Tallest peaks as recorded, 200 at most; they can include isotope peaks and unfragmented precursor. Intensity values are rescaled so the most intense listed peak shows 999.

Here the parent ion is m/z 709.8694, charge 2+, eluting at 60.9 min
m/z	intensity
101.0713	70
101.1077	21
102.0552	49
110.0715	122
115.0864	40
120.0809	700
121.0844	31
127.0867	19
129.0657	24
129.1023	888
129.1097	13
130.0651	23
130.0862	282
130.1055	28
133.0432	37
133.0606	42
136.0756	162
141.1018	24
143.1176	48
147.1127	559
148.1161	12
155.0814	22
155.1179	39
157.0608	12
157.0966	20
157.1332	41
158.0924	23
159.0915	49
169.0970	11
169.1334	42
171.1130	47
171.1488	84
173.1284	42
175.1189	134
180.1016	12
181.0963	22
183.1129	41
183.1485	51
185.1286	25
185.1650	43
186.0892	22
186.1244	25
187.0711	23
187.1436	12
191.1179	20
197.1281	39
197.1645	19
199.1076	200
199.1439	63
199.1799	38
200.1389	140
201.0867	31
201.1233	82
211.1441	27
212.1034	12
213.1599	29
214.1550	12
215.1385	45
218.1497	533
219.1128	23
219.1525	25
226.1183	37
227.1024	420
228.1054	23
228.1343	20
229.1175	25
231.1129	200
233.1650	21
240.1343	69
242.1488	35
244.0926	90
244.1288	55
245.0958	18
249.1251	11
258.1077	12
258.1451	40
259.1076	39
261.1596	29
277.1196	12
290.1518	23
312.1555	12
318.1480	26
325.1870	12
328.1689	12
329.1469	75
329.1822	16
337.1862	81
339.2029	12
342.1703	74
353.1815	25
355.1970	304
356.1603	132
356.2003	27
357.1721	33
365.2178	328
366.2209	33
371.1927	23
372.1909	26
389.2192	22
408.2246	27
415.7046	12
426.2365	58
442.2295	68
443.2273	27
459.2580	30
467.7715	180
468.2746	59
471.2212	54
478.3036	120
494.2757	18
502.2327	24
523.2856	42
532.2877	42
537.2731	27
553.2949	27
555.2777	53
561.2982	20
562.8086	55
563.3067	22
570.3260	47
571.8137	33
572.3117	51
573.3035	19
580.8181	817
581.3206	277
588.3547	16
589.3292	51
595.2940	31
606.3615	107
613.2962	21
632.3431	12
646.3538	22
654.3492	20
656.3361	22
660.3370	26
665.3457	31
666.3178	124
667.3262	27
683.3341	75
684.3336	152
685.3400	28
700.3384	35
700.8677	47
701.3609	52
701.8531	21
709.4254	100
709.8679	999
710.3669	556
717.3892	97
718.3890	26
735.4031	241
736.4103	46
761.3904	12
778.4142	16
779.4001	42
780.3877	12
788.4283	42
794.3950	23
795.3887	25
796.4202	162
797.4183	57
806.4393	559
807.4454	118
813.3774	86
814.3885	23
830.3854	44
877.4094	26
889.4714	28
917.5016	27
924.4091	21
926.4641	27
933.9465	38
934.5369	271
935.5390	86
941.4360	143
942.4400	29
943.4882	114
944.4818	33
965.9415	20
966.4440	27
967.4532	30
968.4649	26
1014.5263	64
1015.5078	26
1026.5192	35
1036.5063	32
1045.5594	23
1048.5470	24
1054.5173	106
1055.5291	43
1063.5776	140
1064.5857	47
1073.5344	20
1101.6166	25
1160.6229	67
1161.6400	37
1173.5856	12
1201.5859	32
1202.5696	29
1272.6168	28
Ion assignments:
709.8679	precursor++
129.1023	y1-H2O
580.8181	y10++
120.0809	imm(F)
806.4393	y7
147.1127	y1
710.3669	precursor++ M+1
218.1497	y2
227.1024	int PE
365.2178	y3
355.1970	int PEK
130.0862	y1-NH3
581.3206	y10++ M+1
934.5369	y8
735.4031	y6
231.1129	a2
199.1076	int PE-CO
467.7715	y8++
684.3336	b6
941.4360	b8
1063.5776	y9
200.1389	y2-H2O
356.1603	b3
666.3178	b6-H2O
478.3036	y4
807.4454	y7 M+1
606.3615	y5
1054.5173	b9
717.3892	y6-H2O
935.5390	y8 M+1
813.3774	b7
201.1233	y2-NH3
337.1862	int PEK-H2O
683.3341	int PEKAEQ
329.1469	int AEQ
101.0713	imm(Q)
240.1343	int EK-H2O
442.2295	int AEQL
1160.6229	y10
468.2746	y8++ M+1
426.2365	int PEKA
471.2212	b8++
555.2777	int PEKAE
701.3609	precursor-NH3++
589.3292	y5-NH3
102.0552	imm(E)
1064.5857	y9 M+1
700.8677	precursor-H2O++
736.4103	y6 M+1
1055.5291	b9 M+1
532.2877	y9++
523.2856	y9-H2O++
788.4283	y7-H2O
258.1451	int EK
259.1076	b2
1026.5192	a9
242.1488	int QL
571.8137	y10-H2O++
366.2209	y3 M+1
1201.5859	b10
1036.5063	b9-H2O
201.0867	int AE
121.0844	imm(F) M+1
459.2580	y8-NH3++
261.1596	int LF
942.4400	b8 M+1
1272.6168	b11
685.3400	b6 M+1
356.2003	int PEK M+1
917.5016	y8-NH3
667.3262	b6-H2O M+1
718.3890	y6-H2O M+1
219.1525	y2 M+1
353.1815	int EQL-H2O
371.1927	int EQL
219.1128	int FA
228.1054	int PE M+1
1045.5594	y9-H2O
656.3361	a6
389.2192	int QLF
233.1650	int LF-CO
613.2962	b5
924.4091	b8-NH3
101.1077	imm(K)
191.1179	int FA-CO
654.3492	y11++
329.1822	int EKA
328.1689	a3
1173.5856	a10
258.1077	int EQ
148.1161	y1 M+1
214.1550	int QL-CO
Proposed sequence: [Gln->pyro-Glu]-QFPEKAEQLFAK (99%)
Mods: cyclisation to pyroglutamate on the N-terminus | Mass error: +0.1 ppm | Matched intensity: 76% | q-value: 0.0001 | Source protein: Pyruvate:ferredoxin oxidoreductase (Moth_0064, Q2RMD6) | Position in protein: 1142-1153 | Stretches of unproven order: none

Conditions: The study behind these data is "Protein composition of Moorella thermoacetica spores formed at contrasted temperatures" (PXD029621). Sample from Moorella thermoacetica ATCC 39073. The enzyme used for digestion was trypsin. MS2 spectra: HCD, acquired on Exactive Plus.